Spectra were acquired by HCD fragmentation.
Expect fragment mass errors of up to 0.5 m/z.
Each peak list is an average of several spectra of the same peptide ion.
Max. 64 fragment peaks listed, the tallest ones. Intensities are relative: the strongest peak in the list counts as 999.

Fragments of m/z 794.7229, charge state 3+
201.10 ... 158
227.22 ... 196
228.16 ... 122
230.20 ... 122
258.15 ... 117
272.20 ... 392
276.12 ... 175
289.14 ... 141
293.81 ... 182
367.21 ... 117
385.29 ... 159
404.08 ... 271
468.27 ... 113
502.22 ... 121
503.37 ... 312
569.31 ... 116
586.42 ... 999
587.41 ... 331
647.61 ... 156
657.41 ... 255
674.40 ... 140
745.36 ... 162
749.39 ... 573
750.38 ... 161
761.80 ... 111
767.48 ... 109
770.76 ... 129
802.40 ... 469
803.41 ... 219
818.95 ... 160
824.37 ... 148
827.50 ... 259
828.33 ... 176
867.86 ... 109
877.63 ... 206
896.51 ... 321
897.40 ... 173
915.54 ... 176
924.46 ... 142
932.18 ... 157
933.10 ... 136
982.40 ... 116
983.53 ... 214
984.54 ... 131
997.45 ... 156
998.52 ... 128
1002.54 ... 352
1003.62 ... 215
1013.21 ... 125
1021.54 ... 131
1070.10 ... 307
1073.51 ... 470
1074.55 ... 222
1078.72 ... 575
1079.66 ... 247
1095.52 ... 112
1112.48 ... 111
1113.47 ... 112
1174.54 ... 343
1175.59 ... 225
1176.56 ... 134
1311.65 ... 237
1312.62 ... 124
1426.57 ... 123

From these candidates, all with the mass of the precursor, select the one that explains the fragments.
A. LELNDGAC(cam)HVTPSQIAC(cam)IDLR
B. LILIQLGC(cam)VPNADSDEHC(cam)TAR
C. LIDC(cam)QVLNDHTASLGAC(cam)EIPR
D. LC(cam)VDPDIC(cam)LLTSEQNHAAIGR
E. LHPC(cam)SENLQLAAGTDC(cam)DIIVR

Choice C (LIDC(cam)QVLNDHTASLGAC(cam)EIPR).

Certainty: very high, 99%
Peaks accounted for:
- 227.22: b2
- 272.20: y2
- 367.21: y3-H2O
- 385.29: y3
- 502.22: b4
- 674.40: y5
- 745.36: y6
- 770.76: y14^2
- 802.40: y7
- 803.41: y7 isotope
- 824.37: b7-H2O
- 827.50: y15^2
- 915.54: y8
- 1002.54: y9
- 1003.62: y9 isotope
- 1073.51: y10
- 1074.55: y10 isotope
- 1078.72: y19^2
- 1095.52: b20-H2O^2
- 1174.54: y11
- 1175.59: y11 isotope
- 1311.65: y12
- 1312.62: y12 isotope
- 1426.57: y13